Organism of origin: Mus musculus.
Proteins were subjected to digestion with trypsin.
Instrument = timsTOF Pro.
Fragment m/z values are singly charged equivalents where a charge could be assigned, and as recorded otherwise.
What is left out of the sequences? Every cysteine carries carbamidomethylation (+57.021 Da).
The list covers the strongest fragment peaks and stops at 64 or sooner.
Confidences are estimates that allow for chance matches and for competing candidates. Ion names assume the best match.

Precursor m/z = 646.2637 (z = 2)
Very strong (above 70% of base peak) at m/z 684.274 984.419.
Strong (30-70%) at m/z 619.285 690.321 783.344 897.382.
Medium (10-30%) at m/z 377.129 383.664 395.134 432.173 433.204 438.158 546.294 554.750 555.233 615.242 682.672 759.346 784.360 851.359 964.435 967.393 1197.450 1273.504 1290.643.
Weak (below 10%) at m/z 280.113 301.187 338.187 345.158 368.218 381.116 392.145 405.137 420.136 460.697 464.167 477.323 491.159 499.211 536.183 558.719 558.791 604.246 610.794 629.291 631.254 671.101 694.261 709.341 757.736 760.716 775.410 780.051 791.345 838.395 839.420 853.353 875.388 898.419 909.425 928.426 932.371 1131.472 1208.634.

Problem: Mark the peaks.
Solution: a2 280.113; b3-H2O 377.129; y6-NH3++ 383.664; b3 395.134; y4 555.233; y5 684.274; y6 783.344; y7 897.382; y8-NH3 967.393; y8 984.419; y9 1131.472

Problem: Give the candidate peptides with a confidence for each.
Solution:
1) CFSNVEGYCR, very strong

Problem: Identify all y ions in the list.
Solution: y4, y5, y6, y7, y8 and y9.

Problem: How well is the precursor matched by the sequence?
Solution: The m/z should be 646.2633 in theory, so the error is +0.5 ppm.

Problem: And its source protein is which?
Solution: Beta-defensin 20 (Defb20, Q30KP3), residues 24 to 33.